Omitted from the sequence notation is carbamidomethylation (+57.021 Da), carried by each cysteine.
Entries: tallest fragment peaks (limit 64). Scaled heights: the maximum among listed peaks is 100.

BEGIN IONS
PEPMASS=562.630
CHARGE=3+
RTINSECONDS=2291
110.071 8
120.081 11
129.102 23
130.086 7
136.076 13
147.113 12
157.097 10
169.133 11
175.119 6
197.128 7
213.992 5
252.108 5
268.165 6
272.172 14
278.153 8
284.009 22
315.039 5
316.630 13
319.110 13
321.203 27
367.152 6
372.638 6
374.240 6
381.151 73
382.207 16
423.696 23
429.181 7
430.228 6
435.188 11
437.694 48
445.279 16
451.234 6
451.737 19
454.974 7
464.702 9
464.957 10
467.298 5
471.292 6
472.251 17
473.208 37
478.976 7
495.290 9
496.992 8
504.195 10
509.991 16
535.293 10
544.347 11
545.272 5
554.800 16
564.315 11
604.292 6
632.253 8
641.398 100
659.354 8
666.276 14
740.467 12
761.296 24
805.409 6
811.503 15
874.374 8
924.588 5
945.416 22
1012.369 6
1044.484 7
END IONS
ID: NHDHQEIAVPVANLK isolated at M+1 [0.90]
PTMs: none
Elemental formula: C73H117N23O23
Calculated mass: 1683.8693 Da
Cleavages seen: 11 of 14
Protein: Nucleoplasmin-3 (NPM3, O75607)
Location: 88-102
Organism: Homo sapiens
Neutral mass: 1684.868 Da (M+1 peak)
Order taken from the database: N1-H2, D3-H4, N13-L14
Peak assignments: 641.398 y6; 381.151 b6^2; 437.694 b7^2; 473.208 b8^2; 321.203 y6^2; 761.296 b6; 129.102 y1-18; 945.416 b8; 445.279 y4; 382.207 PVAN internal; 811.503 y8; 316.630 b5^2; 740.467 y7; 147.113 y1; 544.347 y5; 169.133 VP-28 internal; 504.195 b4; 495.290 PVANL internal; 464.702 b8-17^2; 110.071 imm(H); 874.374 b7; 632.253 b5; 197.128 VP internal; 1044.484 b9; 429.181 b7-17^2; 130.086 y1-17; 374.240 y3; 372.638 b6-17^2; 268.165 AVP internal; 252.108 b2; 924.588 y9

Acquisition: The sample derives from Homo sapiens. The protease used was trypsin. Fragmented using HCD.